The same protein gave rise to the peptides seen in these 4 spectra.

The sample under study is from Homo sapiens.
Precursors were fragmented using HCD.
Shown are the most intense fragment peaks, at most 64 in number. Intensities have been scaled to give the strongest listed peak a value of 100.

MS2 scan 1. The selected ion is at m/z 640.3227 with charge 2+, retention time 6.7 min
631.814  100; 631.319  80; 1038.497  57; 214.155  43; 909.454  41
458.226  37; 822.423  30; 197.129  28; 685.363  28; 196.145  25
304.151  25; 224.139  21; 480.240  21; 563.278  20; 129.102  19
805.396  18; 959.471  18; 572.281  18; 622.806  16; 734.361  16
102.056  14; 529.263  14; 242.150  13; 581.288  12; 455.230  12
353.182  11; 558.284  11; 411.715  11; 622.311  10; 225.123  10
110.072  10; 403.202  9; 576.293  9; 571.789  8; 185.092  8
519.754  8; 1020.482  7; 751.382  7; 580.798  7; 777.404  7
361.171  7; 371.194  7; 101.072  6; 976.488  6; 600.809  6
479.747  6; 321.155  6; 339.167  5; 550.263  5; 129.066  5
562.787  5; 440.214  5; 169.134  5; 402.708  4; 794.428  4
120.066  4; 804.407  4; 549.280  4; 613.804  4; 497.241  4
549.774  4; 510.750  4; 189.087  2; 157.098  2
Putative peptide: QLESHRAPGPST
Confidence: secure
Assignments: a1 (101.072), y1-H2O (102.056), immonium H (110.072), y1 (120.066), PS-CO internal (157.098), PS internal (185.092), y2-H2O (189.087), a2 (214.155), b2-H2O (224.139), b2-NH3 (225.123), b2 (242.150), y3 (304.151), PGPS internal (339.167), b3-H2O (353.182), y4 (361.171), b3 (371.194), b7-H2O++ (402.708), b7-NH3++ (403.202), b7++ (411.715), b4-H2O (440.214), y9++ (455.230), b4 (458.226), b9-H2O++ (479.747), b9-NH3++ (480.240), y10-H2O++ (510.750), y10++ (519.754), y6 (529.263), b11-H2O++ (571.789), b11-NH3++ (572.281), y11++ (576.293), b11++ (580.798), precursor-H2O++ (631.319), precursor-NH3++ (631.814), y7 (685.363), b6-NH3 (734.361), b6 (751.382), a7 (794.428), b7-H2O (804.407), b7-NH3 (805.396), b7 (822.423), y9 (909.454), b9-NH3 (959.471), b9 (976.488), y10-H2O (1020.482), y10 (1038.497)

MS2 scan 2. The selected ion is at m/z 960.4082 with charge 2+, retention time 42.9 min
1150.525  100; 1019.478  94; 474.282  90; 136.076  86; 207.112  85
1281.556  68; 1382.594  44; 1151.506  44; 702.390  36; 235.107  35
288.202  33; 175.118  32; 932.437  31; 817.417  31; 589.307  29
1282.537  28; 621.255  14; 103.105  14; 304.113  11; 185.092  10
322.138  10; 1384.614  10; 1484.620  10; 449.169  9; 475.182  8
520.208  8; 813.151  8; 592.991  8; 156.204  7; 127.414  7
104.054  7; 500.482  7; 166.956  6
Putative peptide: AYSDTTMMSDDIDWLR
Confidence: secure
Assignments: immonium M (104.054), immonium Y (136.076), y1 (175.118), a2 (207.112), b2 (235.107), y2 (288.202), SDT internal (304.113), b3 (322.138), DTTM internal (449.169), y3 (474.282), y4 (589.307), b6-H2O (621.255), y5 (702.390), y6 (817.417), y7 (932.437), y8 (1019.478), y9 (1150.525), y10 (1281.556), y11 (1382.594)

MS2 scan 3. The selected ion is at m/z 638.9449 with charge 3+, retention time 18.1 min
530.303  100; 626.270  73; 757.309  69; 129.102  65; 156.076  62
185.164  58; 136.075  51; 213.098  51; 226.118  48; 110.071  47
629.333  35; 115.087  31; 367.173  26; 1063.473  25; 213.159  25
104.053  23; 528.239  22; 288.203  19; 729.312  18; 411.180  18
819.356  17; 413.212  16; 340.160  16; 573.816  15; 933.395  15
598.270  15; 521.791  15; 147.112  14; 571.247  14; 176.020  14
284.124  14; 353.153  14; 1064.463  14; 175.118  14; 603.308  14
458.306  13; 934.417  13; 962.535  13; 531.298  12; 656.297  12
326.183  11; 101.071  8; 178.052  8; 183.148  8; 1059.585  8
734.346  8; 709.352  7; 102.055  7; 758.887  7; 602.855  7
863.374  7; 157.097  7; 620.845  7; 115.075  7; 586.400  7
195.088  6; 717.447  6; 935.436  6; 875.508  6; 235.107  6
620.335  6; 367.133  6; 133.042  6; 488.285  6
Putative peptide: C(+57.02)IHSGAMPQNYQDSLGH
Confidence: secure
Assignments: immonium Q (101.071), immonium M (104.053), immonium H (110.071), a1 (133.042), immonium Y (136.075), y1 (156.076), y2-H2O (195.088), y2 (213.098), y3 (326.183), PQN internal (340.160), HSGA internal (353.153), b3 (411.180), y4 (413.212), y5 (528.239), y10-NH3++ (571.247), a6 (598.270), b6 (626.270), y6 (656.297), a7 (729.312), b7 (757.309), y7 (819.356), y8 (933.395)

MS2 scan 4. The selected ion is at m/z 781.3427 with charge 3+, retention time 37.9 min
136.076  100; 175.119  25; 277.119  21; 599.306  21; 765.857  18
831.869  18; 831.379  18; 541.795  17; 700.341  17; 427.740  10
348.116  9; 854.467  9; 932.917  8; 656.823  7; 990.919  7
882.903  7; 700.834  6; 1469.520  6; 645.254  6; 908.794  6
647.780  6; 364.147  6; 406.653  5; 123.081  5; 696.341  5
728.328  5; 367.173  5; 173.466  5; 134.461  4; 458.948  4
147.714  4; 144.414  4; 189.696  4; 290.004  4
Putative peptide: (+42.01)-AYSDTTMMSDDIDWLRSHR
Confidence: secure
Assignments: immonium Y (136.076), y1 (175.119), b2 (277.119), b3 (364.147), y6++ (427.740), y8++ (541.795), y9++ (599.306), y10++ (656.823), y11++ (700.341), y12++ (765.857), y13++ (831.379), y6 (854.467)

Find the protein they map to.
A-kinase anchor protein 4 (AKAP4, Q5JQC9).

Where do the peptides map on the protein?
AYSDTTMMSDDIDWLR (3-18), AYSDTTMMSDDIDWLRSHR (3-21), QLESHRAPGPST (600-611), CIHSGAMPQNYQDSLGH (741-757).

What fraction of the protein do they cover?
6% (48 of 854 residues).